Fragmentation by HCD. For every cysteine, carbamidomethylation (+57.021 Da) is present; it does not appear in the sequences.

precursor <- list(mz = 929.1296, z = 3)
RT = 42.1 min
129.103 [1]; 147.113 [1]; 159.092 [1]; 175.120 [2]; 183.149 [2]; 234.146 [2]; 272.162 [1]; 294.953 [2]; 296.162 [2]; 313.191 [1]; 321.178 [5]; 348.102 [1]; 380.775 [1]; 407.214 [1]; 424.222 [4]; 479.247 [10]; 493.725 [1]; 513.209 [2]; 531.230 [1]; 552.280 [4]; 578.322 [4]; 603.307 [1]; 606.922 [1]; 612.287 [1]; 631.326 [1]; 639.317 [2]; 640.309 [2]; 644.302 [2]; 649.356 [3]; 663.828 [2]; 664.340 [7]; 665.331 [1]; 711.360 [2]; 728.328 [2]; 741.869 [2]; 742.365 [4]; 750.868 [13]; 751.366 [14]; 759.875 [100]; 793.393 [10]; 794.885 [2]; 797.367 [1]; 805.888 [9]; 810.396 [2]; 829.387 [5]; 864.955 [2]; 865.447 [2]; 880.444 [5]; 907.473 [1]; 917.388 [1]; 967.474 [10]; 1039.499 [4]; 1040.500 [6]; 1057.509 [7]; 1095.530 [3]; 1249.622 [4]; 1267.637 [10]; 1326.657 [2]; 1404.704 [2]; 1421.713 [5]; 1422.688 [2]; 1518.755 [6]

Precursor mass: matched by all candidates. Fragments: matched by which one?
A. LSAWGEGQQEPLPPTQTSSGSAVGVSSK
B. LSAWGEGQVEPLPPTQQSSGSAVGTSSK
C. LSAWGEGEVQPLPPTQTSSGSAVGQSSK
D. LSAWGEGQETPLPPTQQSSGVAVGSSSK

Answer: B (LSAWGEGQVEPLPPTQQSSGSAVGTSSK).

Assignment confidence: almost certain
What each peak is: {"129.103": "y1-H2O", "147.113": "y1", "159.092": "immonium W", "234.146": "y2", "272.162": "b3", "296.162": "int. PPT", "321.178": "y3", "424.222": "int. PPTQ", "479.247": "y5", "552.280": "int. PPTQQ", "578.322": "y6", "612.287": "y13²⁺", "639.317": "int. PPTQQS", "644.302": "b6", "649.356": "y7", "711.360": "y15²⁺", "750.868": "y16-H2O²⁺", "751.366": "y16-NH3²⁺", "759.875": "y16²⁺", "793.393": "y9", "829.387": "b8", "864.955": "y18²⁺", "880.444": "y10", "967.474": "y11", "1039.499": "b10-H2O", "1057.509": "b10", "1095.530": "y12", "1249.622": "b12-H2O", "1267.637": "b12", "1421.713": "y15", "1518.755": "y16"}